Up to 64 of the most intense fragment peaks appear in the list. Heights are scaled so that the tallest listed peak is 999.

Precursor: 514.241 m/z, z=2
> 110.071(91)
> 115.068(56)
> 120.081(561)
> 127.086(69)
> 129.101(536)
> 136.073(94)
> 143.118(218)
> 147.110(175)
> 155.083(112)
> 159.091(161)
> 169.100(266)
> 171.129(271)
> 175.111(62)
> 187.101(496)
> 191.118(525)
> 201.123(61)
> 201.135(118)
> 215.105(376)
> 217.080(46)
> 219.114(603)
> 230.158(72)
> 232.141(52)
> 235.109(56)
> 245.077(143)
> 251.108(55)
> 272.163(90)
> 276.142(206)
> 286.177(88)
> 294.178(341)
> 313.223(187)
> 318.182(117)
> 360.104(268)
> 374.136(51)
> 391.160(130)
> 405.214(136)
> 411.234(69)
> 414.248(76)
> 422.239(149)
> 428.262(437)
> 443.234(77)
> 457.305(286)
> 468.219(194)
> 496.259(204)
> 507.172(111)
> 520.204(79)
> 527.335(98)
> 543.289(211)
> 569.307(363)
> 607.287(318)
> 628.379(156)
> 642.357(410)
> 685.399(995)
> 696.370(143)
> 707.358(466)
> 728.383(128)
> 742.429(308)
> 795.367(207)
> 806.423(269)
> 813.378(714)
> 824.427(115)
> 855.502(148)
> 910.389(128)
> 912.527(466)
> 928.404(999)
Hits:
1. VDEDFQFK (almost certain, 99%)
Modifications: none
Theoretical neutral mass: 1026.4658 Da
Observed mass: 1026.467 Da
Order taken from the database: E3-D4
Matched peaks: y1 at 147.110, y2 at 294.178, y3 at 422.239, y4 at 569.307, y6 at 813.378, y7 at 928.404, b2 at 215.105, y1-H2O at 129.101, y3-NH3 at 405.214, y6-H2O at 795.367, y7-H2O at 910.389, internal DED at 360.104, internal DFQ at 391.160, internal DEDF at 507.172, internal EDFQ at 520.204, immonium F at 120.081

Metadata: Proteolysis was carried out with trypsin.